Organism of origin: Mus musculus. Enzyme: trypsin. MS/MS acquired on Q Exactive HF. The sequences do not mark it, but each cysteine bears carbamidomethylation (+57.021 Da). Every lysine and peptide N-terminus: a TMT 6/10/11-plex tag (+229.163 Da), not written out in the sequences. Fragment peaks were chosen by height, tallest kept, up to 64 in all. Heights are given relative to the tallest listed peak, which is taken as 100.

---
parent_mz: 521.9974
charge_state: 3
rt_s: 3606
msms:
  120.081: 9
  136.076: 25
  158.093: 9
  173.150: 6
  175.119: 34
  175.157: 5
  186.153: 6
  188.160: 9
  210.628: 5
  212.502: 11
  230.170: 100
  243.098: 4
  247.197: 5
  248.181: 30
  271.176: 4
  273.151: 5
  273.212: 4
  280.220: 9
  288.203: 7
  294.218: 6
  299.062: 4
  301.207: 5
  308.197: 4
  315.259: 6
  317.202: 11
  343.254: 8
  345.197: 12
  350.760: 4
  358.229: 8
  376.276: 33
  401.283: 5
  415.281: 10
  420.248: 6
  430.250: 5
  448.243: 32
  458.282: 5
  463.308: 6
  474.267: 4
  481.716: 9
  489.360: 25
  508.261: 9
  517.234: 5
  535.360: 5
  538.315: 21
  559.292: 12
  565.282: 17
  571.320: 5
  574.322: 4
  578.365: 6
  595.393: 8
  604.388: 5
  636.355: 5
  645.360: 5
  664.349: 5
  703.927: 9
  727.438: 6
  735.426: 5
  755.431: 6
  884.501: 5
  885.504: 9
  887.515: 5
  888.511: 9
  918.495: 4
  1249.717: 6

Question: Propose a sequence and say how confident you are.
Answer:
- KLEMDLK [99%]

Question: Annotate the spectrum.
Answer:
376.276	y1
489.360	y2
604.388	y3
735.426	y4
294.218	b1^2
350.760	b2^2
415.281	b3^2
538.315	b5^2
230.170	whole tag